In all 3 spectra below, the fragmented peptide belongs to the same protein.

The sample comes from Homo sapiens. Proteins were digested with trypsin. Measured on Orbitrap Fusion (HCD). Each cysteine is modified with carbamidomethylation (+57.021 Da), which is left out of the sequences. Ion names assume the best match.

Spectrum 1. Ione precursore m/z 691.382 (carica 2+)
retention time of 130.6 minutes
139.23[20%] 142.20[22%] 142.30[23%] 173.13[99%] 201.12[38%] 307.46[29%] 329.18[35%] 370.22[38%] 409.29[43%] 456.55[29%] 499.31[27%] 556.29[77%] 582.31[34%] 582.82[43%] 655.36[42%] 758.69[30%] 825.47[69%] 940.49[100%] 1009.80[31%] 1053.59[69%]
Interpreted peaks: 370.22 is y4, 556.29 is y5 +W, 655.36 is y6 +V, 825.47 is y8 +GL, 940.49 is y9 +D, 1053.59 is y10 +L, 201.12 is b2 +SI, 329.18 is b3 +Q, 582.31 is y11-H2O(2+), 582.82 is y11-NH3(2+), 173.13 is a2
Ranked matches:
1. SIQLDGLVWGASK[Label:13C(6)15N(2)], probability 99%

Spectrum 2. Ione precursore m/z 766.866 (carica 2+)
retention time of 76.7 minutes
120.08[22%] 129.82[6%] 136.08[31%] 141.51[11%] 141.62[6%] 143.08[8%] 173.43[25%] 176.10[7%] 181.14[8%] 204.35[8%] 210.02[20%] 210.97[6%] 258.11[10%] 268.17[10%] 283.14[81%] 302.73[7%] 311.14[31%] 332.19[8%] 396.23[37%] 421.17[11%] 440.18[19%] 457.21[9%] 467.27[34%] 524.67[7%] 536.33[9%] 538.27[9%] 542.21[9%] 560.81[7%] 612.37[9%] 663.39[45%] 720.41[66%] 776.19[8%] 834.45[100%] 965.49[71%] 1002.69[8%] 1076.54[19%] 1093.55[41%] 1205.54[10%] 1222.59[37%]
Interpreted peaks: 181.14 is y1 +R[Label:13C(6)], 268.17 is y2 +S, 396.23 is y4 +GA, 467.27 is y5 +A, 663.39 is y7 +PV, 332.19 is y7(2+), 720.41 is y8 +G, 834.45 is y9 +N, 965.49 is y10 +M, 1093.55 is y11 +Q, 1222.59 is y12 +E, 311.14 is b2 +FY, 440.18 is b3 +E, 1076.54 is y11-NH3, 538.27 is y11-H2O(2+), 283.14 is a2, 258.11 is int EQ, 421.17 is int YEQ, 120.08 is imm F, 136.08 is imm Y
Ranked matches:
1. FYEQMNGPVAGASR[Label:13C(6)], probability 99%

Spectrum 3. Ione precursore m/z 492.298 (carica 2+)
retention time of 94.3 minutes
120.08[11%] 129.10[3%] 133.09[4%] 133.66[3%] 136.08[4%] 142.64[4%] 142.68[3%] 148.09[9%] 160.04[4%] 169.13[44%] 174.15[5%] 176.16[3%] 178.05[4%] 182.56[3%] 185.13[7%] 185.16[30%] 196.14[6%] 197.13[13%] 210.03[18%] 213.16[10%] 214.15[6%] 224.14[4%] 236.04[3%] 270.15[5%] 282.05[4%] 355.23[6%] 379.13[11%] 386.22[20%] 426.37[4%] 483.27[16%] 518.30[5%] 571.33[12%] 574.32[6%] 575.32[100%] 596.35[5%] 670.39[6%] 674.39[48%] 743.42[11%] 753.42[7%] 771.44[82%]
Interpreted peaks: 185.13 is y1 +R[Label:13C(6)15N(4)], 355.23 is y3 +GI, 518.30 is y4 +Y, 575.32 is y5 +G, 674.39 is y6 +V, 771.44 is y7 +P, 386.22 is y7(2+), 213.16 is b2 +LV, 185.16 is a2, 169.13 is int VP-CO, 197.13 is int VP, 136.08 is imm Y
Ranked matches:
1. LVPVGYGIR[Label:13C(6)15N(4)], probability 99%

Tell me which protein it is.
Elongation factor 1-delta (EEF1D, P29692).

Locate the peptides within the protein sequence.
FYEQMNGPVAGASR (25-38), SIQLDGLVWGASK (220-232), LVPVGYGIR (233-241).

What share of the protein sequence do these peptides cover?
36 of 281 amino acid residues (13%).